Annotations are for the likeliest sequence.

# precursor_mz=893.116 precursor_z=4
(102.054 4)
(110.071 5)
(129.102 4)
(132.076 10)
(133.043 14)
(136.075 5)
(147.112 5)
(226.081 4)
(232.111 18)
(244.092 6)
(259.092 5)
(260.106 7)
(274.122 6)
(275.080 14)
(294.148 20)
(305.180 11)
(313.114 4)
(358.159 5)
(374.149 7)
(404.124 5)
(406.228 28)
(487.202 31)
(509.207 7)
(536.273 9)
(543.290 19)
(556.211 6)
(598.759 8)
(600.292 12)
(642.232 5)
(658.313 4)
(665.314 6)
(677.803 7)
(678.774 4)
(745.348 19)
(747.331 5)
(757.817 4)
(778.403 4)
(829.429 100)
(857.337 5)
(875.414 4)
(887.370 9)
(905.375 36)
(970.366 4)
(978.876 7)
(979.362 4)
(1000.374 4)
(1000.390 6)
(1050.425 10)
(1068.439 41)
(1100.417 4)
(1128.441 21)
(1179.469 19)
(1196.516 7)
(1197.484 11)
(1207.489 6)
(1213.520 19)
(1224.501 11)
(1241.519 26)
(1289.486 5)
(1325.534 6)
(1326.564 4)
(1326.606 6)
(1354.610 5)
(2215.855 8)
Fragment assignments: 147.11 y1 +K | 305.18 y3 +GT | 406.23 y4 +T | 543.29 y5 +H | 658.31 y6 +D | 745.35 y7 +S | 905.38 y8 +C(cam) | 1068.44 y9 +Y | 1196.52 y10 +Q | 598.76 y10^2 | 1325.53 y11 +E | 857.34 y15^2 | 978.88 y17^2 +NE | 2215.86 y19 +C(cam)V | 275.08 b2 +NC(cam) | 404.12 b3 +E | 642.23 b5 +TH | 1000.37 b8 +KDD | 1128.44 b9 +Q | 1241.52 b10 +L | 1354.61 b11 +I | 677.80 b11^2 | 757.82 b12^2 +C(cam) | 129.10 y1-H2O | 887.37 y8-H2O | 1050.43 y9-H2O | 1179.47 y10-NH3 | 970.37 y17-NH3^2 | 556.21 b9-NH3^2 | 1224.50 b10-NH3 | 1213.52 a10 | 1326.61 a11 | 232.11 int(C(cam)V-CO) | 244.09 int(DQ) | 260.11 int(C(cam)V) | 274.12 int(IC(cam)) | 374.15 int(C(cam)VN) | 102.05 E immonium | 110.07 H immonium | 133.04 C(cam) immonium | 136.08 Y immonium
First choice: NC(cam)ETHKDDQLIC(cam)VNENGGC(cam)EQYC(cam)SDHTGTK
P(correct): 99%
Mods: carbamidomethylation on C2, carbamidomethylation on C12, carbamidomethylation on C19 and carbamidomethylation on C23 | Formula: C140H217N45O57S4 | Calculated mass: 3568.4348 Da | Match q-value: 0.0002 | Stretches of unproven order: N1-C2, T4-H5, K6-D8, N14-E15, N16-C19, G28-T29

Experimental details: Digest: trypsin. Mass spectrometer used: Orbitrap Fusion Lumos.